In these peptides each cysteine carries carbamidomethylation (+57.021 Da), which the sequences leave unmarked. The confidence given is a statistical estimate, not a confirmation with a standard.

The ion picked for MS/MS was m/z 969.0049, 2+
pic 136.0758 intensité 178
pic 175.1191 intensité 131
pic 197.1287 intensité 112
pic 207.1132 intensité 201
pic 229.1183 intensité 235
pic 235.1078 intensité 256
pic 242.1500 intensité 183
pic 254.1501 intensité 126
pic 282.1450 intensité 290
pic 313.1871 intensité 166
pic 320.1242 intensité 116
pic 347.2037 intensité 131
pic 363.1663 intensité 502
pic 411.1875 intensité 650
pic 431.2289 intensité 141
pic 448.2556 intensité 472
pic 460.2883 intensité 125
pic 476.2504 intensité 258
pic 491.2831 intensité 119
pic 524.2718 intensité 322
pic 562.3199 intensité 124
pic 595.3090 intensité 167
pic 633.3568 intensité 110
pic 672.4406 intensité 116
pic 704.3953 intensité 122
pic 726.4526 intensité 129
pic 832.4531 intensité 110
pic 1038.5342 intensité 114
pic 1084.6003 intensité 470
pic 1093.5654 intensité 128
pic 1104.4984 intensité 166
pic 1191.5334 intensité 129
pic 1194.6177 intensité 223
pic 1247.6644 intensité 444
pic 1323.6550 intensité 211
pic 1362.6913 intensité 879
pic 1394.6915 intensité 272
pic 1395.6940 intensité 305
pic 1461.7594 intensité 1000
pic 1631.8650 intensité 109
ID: AYAGIVDYDPAELVITAR (confidence 0.99)
Molecular formula: C88H137N21O28
Calculated mass: 1935.9942 Da
Mass error: +0.5 ppm
Matched intensity: 54%
Bond coverage: 11 of 17
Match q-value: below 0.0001
Protein: 2-Hydroxy-acid oxidase, FAD-binding subunit (glcE, Q0K750)
Taxon: Cupriavidus necator
Stretches of unproven order: A1-Y2, D9-E12, L13-V14, T16-A17
Labelled peaks:
pic 136.0758 intensité 178 = Y immonium
pic 175.1191 intensité 131 = y1
pic 197.1287 intensité 112 = n/a
pic 207.1132 intensité 201 = a2
pic 229.1183 intensité 235 = n/a
pic 235.1078 intensité 256 = b2
pic 242.1500 intensité 183 = internal-AGI
pic 254.1501 intensité 126 = n/a
pic 282.1450 intensité 290 = n/a
pic 313.1871 intensité 166 = n/a
pic 320.1242 intensité 116 = n/a
pic 347.2037 intensité 131 = y3
pic 363.1663 intensité 502 = b4
pic 411.1875 intensité 650 = n/a
pic 431.2289 intensité 141 = n/a
pic 448.2556 intensité 472 = a5
pic 460.2883 intensité 125 = y4
pic 476.2504 intensité 258 = b5
pic 491.2831 intensité 119 = n/a
pic 524.2718 intensité 322 = n/a
pic 562.3199 intensité 124 = n/a
pic 595.3090 intensité 167 = n/a
pic 633.3568 intensité 110 = n/a
pic 672.4406 intensité 116 = y6
pic 704.3953 intensité 122 = n/a
pic 726.4526 intensité 129 = n/a
pic 832.4531 intensité 110 = n/a
pic 1038.5342 intensité 114 = n/a
pic 1084.6003 intensité 470 = y10
pic 1093.5654 intensité 128 = n/a
pic 1104.4984 intensité 166 = n/a
pic 1191.5334 intensité 129 = n/a
pic 1194.6177 intensité 223 = n/a
pic 1247.6644 intensité 444 = y11
pic 1323.6550 intensité 211 = n/a
pic 1362.6913 intensité 879 = y12
pic 1394.6915 intensité 272 = n/a
pic 1395.6940 intensité 305 = n/a
pic 1461.7594 intensité 1000 = y13
pic 1631.8650 intensité 109 = y15
Probably co-isolated: QAVEIAETNFQAAATAATK/2 at m/z 968.00, with 491.2831 (y5) | 562.3199 (y6) | 633.3568 (y7) | 704.3953 (y8) | 832.4531 (y9) | 1093.5654 (y11) | 1194.6177 (y12) | 1323.6550 (y13) | 1394.6915 (y14)

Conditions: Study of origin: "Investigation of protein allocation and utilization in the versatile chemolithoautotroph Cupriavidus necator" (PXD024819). Sample source (organism): Cupriavidus necator H16. Experimental condition: strain: H16 (DSM 428); genome: GCA_000009285.2; material: whole cells; setting: chemostat steady state; medium: minimal medium, ammonium limitation (fructose carbon source); dilution rate: 0.25 per hour. Proteolysis: trypsin. The measurements used Q Exactive HF as the mass spectrometer and HCD for fragmentation.